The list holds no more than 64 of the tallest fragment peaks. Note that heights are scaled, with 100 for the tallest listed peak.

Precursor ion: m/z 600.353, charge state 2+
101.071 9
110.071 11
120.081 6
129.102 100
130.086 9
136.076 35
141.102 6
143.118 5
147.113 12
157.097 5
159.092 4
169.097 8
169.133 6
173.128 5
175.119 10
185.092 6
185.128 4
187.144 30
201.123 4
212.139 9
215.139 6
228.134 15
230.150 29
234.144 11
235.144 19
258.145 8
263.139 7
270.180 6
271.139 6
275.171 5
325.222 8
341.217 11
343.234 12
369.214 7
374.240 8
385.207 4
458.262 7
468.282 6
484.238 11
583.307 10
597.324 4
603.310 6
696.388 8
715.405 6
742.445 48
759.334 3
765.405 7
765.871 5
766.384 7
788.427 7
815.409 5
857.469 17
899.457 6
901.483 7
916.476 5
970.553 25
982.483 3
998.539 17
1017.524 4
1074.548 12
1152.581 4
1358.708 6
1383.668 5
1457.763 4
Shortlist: {"TKIDPSALVQK": "99%"}
Modified residues: none | Chemical formula: C53H94N14O17 | Intensity explained: 47% | Bonds covered: 6 of 10 | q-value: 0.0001 | Protein match: Ribosome biogenesis protein SLX9 homolog (SLX9, Q9NSI2) | Location: 56-66 | Measured neutral mass: 1198.691 Da
Fragment ions: 101.071 (immonium Q) | 129.102 (y1-H2O) | 130.086 (y1-NH3) | 147.113 (y1) | 212.139 (b2-H2O) | 230.150 (b2) | 258.145 (y2-NH3) | 275.171 (y2) | 325.222 (b3-H2O) | 341.217 (internal LVQ) | 343.234 (b3) | 369.214 (internal PSAL) | 374.240 (y3) | 458.262 (b4) | 468.282 (internal PSALV) | 742.445 (y7) | 857.469 (y8) | 970.553 (y9)

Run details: Species of origin: Homo sapiens. Experimental condition: strain: MCF7; material: whole cell lysate; extract: affinity pull-down on immobilised UNC0965 (biotinylated UNC0638). The digestion used trypsin. The measurements were made on Q Exactive. Fragment m/z values are singly charged equivalents where a charge could be assigned, and as recorded otherwise.